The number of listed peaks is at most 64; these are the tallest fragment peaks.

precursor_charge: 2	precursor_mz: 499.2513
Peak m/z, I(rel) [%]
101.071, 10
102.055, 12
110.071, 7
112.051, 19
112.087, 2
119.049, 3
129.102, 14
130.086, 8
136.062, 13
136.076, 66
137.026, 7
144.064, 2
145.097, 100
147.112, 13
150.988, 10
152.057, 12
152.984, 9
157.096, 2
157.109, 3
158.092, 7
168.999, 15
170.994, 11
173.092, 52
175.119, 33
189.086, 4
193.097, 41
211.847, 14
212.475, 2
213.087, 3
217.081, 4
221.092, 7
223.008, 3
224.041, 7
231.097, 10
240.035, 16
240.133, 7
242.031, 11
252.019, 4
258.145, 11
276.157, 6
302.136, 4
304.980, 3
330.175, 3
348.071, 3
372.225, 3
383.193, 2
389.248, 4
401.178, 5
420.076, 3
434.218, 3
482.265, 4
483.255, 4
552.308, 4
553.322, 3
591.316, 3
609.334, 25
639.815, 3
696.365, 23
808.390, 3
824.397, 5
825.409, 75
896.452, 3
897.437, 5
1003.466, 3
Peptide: not identified

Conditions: Organism of origin: Bacillus subtilis subsp. subtilis str. 168. Sample conditions: strain: 168. The peptides result from digestion with trypsin. These spectra were measured on Q Exactive.